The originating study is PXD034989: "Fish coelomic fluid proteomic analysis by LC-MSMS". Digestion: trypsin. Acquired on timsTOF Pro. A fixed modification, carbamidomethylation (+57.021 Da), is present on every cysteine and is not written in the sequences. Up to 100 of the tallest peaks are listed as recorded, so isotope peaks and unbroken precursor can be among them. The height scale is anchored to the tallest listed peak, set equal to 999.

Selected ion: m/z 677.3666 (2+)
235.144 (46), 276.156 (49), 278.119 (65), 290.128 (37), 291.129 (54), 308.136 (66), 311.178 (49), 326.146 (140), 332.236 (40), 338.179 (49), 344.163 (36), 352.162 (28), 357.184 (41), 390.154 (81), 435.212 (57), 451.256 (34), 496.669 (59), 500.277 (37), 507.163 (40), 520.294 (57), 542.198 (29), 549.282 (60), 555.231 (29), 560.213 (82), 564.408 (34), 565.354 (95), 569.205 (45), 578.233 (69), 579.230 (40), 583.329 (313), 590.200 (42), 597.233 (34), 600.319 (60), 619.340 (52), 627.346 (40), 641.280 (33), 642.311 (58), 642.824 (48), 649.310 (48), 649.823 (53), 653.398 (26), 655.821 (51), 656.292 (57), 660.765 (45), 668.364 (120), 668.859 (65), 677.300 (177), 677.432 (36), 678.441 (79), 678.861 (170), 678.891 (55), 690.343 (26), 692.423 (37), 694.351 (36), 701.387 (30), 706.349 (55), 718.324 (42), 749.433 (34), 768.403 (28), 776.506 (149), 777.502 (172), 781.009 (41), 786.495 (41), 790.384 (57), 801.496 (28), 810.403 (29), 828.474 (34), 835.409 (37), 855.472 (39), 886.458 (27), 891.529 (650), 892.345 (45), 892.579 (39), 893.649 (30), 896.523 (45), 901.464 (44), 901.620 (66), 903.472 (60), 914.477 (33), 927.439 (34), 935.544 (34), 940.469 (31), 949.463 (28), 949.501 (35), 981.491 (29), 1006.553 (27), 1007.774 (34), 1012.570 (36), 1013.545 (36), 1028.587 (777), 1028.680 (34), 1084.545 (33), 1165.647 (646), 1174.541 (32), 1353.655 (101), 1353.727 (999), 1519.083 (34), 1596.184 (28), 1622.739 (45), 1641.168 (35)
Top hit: TSHHDVLLLYR
How sure: 99%
Chemical formula: C61H96N18O17; Error: -1.1 ppm; Intensity explained: 52%; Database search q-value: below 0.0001; Source protein: Ependymin-2-like (epdl1, A0A8D0A583); Position in protein: 68-78
Ions assigned: parent = 1353.73 | y8 = 1028.59 | y7 = 891.53 | y9 = 1165.65 | y9^2 = 583.33 | y6 = 776.51 | b3 = 326.15 | parent-H2O^2 = 668.36 | int. HHD = 390.15 | b5 = 578.23 | b3-H2O = 308.14 | parent-H2O^2 M+1 = 668.86 | b8 = 903.47 | b7 = 790.38 | y2 = 338.18 | int. HDV = 352.16